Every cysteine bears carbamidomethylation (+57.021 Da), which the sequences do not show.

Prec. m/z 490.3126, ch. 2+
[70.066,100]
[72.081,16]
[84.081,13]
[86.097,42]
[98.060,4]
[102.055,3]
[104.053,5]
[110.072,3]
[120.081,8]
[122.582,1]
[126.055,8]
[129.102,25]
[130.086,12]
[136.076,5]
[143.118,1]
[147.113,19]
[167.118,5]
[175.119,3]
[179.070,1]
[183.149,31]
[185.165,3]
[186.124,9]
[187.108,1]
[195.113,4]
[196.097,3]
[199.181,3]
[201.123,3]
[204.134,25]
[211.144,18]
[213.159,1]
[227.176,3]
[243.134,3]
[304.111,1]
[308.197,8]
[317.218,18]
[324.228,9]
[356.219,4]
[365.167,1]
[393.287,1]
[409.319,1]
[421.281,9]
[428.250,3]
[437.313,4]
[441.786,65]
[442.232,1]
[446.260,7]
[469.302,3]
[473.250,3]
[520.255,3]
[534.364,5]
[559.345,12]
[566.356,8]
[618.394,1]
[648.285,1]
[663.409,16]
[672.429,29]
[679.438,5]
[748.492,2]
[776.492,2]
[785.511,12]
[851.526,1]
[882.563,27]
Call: PPILLELGK
Reliability: almost certain
Modifications: none; Molecular formula: C47H82N10O12; Error: -0.7 ppm; Cleavages seen: 8 of 8; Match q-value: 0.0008; Protein match: Citrate synthase (PSYICH_LOCUS8557, A0A9P0CYN4); Protein's organism: Psylliodes chrysocephalus; Precursor neutral mass: 978.611 Da
Matched peaks: 147.113 = y(1), 204.134 = y(2), 317.218 = y(3), 446.260 = y(4), 559.345 = y(5), 672.429 = y(6), 785.511 = y(7), 882.563 = y(8), 441.786 = y(8)²⁺, 195.113 = b(2), 308.197 = b(3), 421.281 = b(4), 534.364 = b(5), 663.409 = b(6), 776.492 = b(7), 129.102 = y(1)-H2O, 130.086 = y(1)-NH3, 186.124 = y(2)-H2O, 187.108 = y(2)-NH3, 428.250 = y(4)-H2O, 167.118 = a(2), 393.287 = a(4), 748.492 = a(7), 183.149 = internal PI-CO, 199.181 = internal IL-CO, 211.144 = internal PI, 227.176 = internal IL, 243.134 = internal LE, 324.228 = internal PIL, 356.219 = internal LLE, 437.313 = internal PILL, 469.302 = internal ILLE, 566.356 = internal PILLE, 679.438 = internal PILLEL, 70.066 = imm(P), 84.081 = imm(K-NH3), 86.097 = imm(L/I), 102.055 = imm(E)

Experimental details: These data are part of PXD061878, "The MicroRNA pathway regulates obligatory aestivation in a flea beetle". Origin (species): Psylliodes chrysocephalus. Conditions of this sample: material: whole body, adult females (pool of 4). The peptides result from digestion with trypsin. Mass spectrometer Q Exactive, fragmentation HCD.